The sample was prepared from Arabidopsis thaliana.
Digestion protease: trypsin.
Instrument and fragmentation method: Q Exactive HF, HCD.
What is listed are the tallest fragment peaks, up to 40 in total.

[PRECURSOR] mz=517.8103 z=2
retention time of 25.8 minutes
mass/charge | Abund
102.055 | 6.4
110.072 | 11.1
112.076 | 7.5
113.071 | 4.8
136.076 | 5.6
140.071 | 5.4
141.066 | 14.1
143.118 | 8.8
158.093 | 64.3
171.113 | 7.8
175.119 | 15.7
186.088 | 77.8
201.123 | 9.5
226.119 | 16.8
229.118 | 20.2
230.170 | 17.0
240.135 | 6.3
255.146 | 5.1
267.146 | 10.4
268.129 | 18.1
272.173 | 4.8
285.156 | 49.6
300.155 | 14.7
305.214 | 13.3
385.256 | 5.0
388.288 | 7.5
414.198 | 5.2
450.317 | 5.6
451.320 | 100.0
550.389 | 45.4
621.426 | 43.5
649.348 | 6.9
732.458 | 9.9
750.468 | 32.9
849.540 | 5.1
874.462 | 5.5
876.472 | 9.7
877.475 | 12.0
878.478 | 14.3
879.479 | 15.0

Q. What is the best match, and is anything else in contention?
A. NAVEAVK(tmtpro), 99%

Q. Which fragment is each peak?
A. 451.320 y(1) | 550.389 y(2) | 621.426 y(3) | 750.468 y(4) | 849.540 y(5) | 186.088 b(2) | 285.156 b(3) | 414.198 b(4) | 732.458 y(4)-H2O | 267.146 b(3)-H2O | 268.129 b(3)-NH3 | 158.093 a(2) | 143.118 AV-CO internal | 171.113 AV internal | 201.123 VE-CO internal | 229.118 VE internal | 300.155 AVE internal | 102.055 imm E | 305.214 intact tag

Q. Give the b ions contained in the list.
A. b2, b3 and b4.

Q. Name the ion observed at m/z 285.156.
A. m/z 285.156 is b(3): the first 3 residues (NAV), charge 1+.

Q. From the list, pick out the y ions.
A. y1, y2, y3, y4 and y5.